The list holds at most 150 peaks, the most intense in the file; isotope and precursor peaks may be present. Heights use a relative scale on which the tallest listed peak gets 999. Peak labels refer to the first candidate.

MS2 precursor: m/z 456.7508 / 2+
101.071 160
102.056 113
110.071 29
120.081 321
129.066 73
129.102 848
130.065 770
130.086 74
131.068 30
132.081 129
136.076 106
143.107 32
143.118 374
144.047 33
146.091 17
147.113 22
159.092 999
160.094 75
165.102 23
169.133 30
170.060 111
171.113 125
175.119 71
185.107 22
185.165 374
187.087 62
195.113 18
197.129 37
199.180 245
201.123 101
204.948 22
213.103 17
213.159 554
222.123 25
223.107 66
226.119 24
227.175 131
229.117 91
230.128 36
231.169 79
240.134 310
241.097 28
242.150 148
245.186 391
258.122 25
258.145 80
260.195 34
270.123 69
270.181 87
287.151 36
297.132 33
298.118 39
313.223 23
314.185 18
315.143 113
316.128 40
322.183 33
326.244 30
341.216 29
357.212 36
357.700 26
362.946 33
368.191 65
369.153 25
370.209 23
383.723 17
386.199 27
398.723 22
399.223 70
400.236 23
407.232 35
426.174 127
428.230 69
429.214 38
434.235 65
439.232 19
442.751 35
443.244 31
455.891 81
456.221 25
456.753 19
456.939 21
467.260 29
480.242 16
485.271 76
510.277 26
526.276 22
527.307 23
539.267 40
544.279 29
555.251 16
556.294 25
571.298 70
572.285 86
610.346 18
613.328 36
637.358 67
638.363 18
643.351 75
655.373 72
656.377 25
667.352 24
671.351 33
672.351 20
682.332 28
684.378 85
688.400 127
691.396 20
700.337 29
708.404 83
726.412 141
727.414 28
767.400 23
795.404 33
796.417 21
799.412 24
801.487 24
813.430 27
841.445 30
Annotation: no ion series assigned
Peptide call: unassigned

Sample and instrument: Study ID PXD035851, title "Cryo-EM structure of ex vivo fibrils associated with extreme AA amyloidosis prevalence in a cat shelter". Species: Felis catus. Sample details: strain: domestic short hair; material: kidney; health: AA amyloidosis with renal failure; setting: animal shelter. Digest: trypsin. Spectra were acquired by HCD fragmentation; the instrument was Q Exactive.